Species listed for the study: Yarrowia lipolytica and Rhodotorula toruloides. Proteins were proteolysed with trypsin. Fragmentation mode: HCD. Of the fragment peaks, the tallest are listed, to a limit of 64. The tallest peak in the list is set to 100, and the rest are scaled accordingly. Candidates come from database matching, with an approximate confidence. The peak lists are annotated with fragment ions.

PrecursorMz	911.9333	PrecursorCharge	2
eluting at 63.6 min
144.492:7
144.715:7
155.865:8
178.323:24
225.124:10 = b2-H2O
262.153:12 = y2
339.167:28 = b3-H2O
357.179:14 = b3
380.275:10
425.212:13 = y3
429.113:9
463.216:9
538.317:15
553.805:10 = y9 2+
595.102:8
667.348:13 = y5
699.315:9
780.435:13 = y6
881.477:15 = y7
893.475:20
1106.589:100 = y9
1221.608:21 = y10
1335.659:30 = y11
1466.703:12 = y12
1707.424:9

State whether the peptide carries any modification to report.
No, nothing to report.

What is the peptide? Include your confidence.
ELNMNDPQTLELYSR
P(correct): 0.99

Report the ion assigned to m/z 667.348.
At m/z 667.348 the ion is y5, which denotes the last 5 residues (ELYSR), charge 1+.